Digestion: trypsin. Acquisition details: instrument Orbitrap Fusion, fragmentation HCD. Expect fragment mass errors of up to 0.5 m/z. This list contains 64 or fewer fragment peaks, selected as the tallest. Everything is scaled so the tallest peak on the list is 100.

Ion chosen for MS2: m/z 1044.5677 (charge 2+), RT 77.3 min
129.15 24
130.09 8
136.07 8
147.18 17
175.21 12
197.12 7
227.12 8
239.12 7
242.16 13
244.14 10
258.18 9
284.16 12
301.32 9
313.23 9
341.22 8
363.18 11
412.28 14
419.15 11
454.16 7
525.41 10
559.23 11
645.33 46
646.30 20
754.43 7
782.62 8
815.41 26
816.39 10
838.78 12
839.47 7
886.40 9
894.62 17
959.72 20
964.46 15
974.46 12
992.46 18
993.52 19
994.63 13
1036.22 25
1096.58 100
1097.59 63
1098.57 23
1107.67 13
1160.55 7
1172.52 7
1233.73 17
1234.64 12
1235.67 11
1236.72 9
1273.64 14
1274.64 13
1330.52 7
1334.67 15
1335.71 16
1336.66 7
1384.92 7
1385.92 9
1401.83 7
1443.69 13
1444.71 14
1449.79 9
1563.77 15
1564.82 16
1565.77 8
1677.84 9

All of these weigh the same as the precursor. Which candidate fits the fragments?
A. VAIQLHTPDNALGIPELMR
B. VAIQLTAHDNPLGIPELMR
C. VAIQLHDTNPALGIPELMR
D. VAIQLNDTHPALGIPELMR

Answer: D
Ion types: b and y; matched: 16 for A, 16 for B, 18 for C and 22 for D.

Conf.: 99%
What each peak is: y1 (175.21), y3 (419.15), y5 (645.33), y7 (815.41), y10 (1096.58), y11 (1233.73), y12 (1334.67), y13 (1449.79), y14 (1563.77), y14^2 (782.62), y17^2 (959.72), b3 (284.16), b4 (412.28), b5 (525.41), b7 (754.43), b9 (992.46), b11 (1160.55), b12 (1273.64), b13 (1330.52), b14 (1443.69), b9-H2O (974.46), a9 (964.46), y5 iso1 (646.30), y7 iso1 (816.39), y10 iso1 (1097.59), y11 iso1 (1234.64), b12 iso1 (1274.64), b14 iso1 (1444.71), y14 iso1 (1564.82)